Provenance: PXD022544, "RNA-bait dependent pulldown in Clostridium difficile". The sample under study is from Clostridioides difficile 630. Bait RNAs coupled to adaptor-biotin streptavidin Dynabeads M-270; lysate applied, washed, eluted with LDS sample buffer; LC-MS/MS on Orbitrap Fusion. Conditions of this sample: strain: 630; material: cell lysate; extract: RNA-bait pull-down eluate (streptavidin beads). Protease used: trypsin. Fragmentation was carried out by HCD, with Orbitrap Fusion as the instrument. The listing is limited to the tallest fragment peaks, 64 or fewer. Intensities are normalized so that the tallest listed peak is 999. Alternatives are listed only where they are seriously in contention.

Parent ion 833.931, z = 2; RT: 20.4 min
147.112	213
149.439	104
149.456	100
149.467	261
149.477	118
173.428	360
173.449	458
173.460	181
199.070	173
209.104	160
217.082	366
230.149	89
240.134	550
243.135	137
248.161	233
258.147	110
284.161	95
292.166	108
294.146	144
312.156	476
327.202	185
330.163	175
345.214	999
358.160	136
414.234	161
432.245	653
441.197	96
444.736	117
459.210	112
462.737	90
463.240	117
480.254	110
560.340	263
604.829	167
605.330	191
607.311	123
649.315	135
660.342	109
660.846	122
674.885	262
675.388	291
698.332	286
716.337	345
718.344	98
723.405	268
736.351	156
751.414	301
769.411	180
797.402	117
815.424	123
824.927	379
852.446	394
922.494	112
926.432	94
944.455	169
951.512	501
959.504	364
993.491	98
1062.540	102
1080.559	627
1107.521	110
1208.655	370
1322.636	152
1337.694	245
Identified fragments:
y3	345.214
y4	432.245
y9	1080.559
y8	951.512
b3-H2O	312.156
y7	852.446
prec-H2O^2	824.927
y10	1208.655
b2	217.082
b6	716.337
b6-H2O	698.332
y6	723.405
y5	560.340
y11	1337.694
y2	248.161
y1	147.112
y10^2 13C	605.330
y3-H2O	327.202
y13^2	769.411
b3	330.163
b2-H2O	199.070
b8	944.455
y10^2	604.829
y4-H2O	414.234
b11	1322.636
internal IE	243.135
internal EVE	358.160
b7	815.424
y11-NH3^2	660.846
b7-H2O	797.402
b4	459.210
b9	1107.521
y11-H2O^2	660.342
internal YK	292.166
y9-H2O	1062.540
b4-H2O	441.197
y2-H2O	230.149
Peptide: ESIEKEVEYKSPTK - 99%
Matched intensity: 65%
Bond coverage: 13 of 13
Protein: Transcription termination factor Rho (rho, Q180Y6)
Taxon: Clostridioides difficile
Neutral mass: 1665.847 Da
Order taken from the database: none